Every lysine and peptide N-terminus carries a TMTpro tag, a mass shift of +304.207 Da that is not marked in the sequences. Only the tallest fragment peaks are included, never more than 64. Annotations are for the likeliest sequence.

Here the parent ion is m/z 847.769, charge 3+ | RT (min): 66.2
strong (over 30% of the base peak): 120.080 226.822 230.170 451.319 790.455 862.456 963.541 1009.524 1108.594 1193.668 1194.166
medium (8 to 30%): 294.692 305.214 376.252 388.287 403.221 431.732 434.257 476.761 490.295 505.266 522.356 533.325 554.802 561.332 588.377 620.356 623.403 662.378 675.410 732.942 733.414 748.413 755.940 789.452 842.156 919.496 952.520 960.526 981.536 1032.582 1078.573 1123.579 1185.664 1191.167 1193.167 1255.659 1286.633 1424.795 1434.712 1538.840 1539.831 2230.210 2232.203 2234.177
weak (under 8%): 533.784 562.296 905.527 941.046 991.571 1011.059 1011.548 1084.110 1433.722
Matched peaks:
y(1)+ 451.319
y(2)+ 588.377
y(2)++ 294.692
y(3)+ 675.410
y(4)+ 789.452
y(5)+ 952.520
y(5)++ 476.761
y(6)++ 533.784
y(7)+ 1123.579
y(7)++ 562.296
y(8)+ 1286.633
y(9)+ 1433.722
b(1)+ 434.257
b(2)+ 533.325
b(3)+ 620.356
b(4)+ 748.413
b(6)+ 862.456
b(7)+ 1009.524
b(8)+ 1108.594
b(9)+ 1255.659
a(7)+ 981.536
immonium F 120.080
cleaved tag 305.214
Matches:
1. EVSQGGFVFYGNYNSHK, 0.99
Mods: only the fixed ones | Molecular formula: C104[13C]14H171N25[15N]4O33 | Share of listed intensity explained: 40% | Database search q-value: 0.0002 | Protein match: Pyridoxine/pyridoxamine 5'-phosphate oxidase (pdxH, Q6MK45) | Residues: 50-66 | Taxon: Bdellovibrio bacteriovorus | Observed mass: 2540.285 Da | Residues the ladder does not order: none

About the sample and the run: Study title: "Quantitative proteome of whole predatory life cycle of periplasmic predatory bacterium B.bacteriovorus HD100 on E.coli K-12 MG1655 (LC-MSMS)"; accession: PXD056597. Sample origin: Bdellovibrio bacteriovorus HD100. The digest was prepared with trypsin. Which instrument? Orbitrap Fusion Lumos.